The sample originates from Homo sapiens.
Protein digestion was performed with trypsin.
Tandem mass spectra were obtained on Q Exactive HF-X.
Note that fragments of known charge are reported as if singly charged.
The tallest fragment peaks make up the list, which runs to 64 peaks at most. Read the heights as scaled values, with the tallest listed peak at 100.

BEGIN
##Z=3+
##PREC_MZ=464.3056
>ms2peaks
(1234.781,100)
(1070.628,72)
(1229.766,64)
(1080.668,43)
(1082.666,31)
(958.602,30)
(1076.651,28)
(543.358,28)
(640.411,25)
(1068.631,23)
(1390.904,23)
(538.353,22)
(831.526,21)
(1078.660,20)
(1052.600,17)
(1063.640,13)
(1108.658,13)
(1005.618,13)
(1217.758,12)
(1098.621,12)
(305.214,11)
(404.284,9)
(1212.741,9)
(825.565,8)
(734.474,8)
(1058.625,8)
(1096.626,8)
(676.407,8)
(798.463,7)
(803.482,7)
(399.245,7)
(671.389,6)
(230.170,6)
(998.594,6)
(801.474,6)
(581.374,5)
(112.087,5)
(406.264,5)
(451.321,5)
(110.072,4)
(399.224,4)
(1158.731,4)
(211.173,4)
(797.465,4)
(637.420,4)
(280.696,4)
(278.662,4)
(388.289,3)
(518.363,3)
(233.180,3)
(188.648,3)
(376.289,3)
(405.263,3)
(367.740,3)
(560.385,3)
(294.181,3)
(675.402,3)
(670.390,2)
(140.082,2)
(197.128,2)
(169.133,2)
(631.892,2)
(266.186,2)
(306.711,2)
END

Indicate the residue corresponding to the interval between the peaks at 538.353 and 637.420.
Between the peaks lies a gap of 99.067, matching valine (V), for which the residue mass is 99.068.

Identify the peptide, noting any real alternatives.
[TMTpro]-VRPPVSK[TMTpro]
Est. probability: 0.99
Competing matches: nothing close

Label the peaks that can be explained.
543.358 [b2-NH3], 640.411 [b3-NH3], 1390.904 [precursor], 538.353 [y2], 831.526 [y5], 305.214 [tag ion], 404.284 [b1], 734.474 [y4], 112.087 [immonium R-NH3], 451.321 [y1], 637.420 [y3], 280.696 [b2++], 376.289 [a1], 367.740 [y4++], 560.385 [b2]

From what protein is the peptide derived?
ATP-dependent 6-phosphofructokinase, muscle type (PFKM, P08237), residues 391 to 397.

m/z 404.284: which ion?
You are looking at b1 at m/z 404.284, which corresponds to the first residue (V), charge 1+.

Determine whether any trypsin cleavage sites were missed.
None.

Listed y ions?
y1, y2, y3, y4 and y5.